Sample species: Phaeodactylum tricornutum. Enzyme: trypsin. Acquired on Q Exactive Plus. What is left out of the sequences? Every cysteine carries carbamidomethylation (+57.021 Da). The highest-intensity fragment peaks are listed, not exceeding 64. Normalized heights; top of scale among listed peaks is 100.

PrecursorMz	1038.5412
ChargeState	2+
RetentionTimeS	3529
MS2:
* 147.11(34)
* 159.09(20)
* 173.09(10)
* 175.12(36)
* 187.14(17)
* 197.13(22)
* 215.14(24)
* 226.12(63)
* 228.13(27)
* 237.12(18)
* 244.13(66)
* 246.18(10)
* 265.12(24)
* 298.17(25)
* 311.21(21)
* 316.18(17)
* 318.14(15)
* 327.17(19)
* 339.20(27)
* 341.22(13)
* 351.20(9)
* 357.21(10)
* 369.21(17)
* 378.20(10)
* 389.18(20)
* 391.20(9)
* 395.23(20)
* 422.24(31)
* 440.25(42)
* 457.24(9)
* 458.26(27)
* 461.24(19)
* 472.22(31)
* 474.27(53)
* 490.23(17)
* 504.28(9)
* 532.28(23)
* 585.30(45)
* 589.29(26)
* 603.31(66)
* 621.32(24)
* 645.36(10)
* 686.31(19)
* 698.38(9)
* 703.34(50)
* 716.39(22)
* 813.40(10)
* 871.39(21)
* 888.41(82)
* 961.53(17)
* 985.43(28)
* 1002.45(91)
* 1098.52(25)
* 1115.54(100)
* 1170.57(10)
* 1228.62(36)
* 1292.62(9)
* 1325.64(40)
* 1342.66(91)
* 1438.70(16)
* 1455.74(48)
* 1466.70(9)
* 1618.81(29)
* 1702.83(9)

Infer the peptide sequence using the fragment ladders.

Neutral mass 2075.068 Da (precursor m/z 1038.5412, 2+).

Stepping through the y ions from the C-terminus, beginning from water plus a proton (19.018):
y1 147.11: +128.09 = K
y2 246.18: +99.07 = V
y4 474.27: +228.09 = a gap, perhaps M + P, or N + N
y5 589.29: +115.02 = D
y6 703.34: +114.05 = N
y8 888.41: +185.07 = a gap, perhaps A + N, or G + Q
y9 1002.45: +114.04 = N
y10 1115.54: +113.09 = L/I
y11 1228.62: +113.08 = L/I
y12 1342.66: +114.04 = N
y13 1455.74: +113.08 = L/I
y14 1618.81: +163.07 = Y
From: last y ion; to: whole peptide (MH+); difference: 457.27 = an unread stretch

b ladder (N-terminus first), start = proton (1.007):
b ion 244.13: +243.12 = a gap, perhaps D + K, or R + S
b ion 357.21: +113.08 = L/I
b ion 458.26: +101.05 = T
b ion 621.32: +163.06 = Y
b ion 961.53: +340.21 = an unread stretch

Partial sequence: <243.12>LTYLNLLN<185.07>ND<228.09>VK. Any L could be I.

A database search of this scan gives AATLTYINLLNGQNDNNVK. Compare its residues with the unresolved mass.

Gap 243.12 -> AAT (243.122)
Gap 185.07 -> GQ (185.080)
Gap 228.09 -> NN (228.086)
Calculated mass 2075.065 Da; observed 2075.068 Da.

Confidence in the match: 0.99
What each peak is: 147.11 (y(1)) | 246.18 (y(2)) | 474.27 (y(4)) | 589.29 (y(5)) | 703.34 (y(6)) | 888.41 (y(8)) | 1002.45 (y(9)) | 1115.54 (y(10)) | 1228.62 (y(11)) | 1342.66 (y(12)) | 1455.74 (y(13)) | 1618.81 (y(14)) | 244.13 (b(3)) | 357.21 (b(4)) | 458.26 (b(5)) | 621.32 (b(6)) | 961.53 (b(9)) | 457.24 (y(4)-NH3) | 686.31 (y(6)-NH3) | 871.39 (y(8)-NH3) | 985.43 (y(9)-NH3) | 1098.52 (y(10)-NH3) | 1325.64 (y(12)-NH3) | 1438.70 (y(13)-NH3) | 1702.83 (y(15)-NH3) | 226.12 (b(3)-H2O) | 339.20 (b(4)-H2O) | 440.25 (b(5)-H2O) | 603.31 (b(6)-H2O) | 716.39 (b(7)-H2O) | 173.09 (internal-AT) | 187.14 (internal-TL-CO) | 197.13 (internal-TL-H2O) | 215.14 (internal-TL) | 228.13 (internal-IN) | 237.12 (internal-TY-CO) | 265.12 (internal-TY) | 298.17 (internal-TLT-H2O) | 316.18 (internal-TLT) | 341.22 (internal-INL) | 391.20 (internal-YIN) | 504.28 (internal-YINL)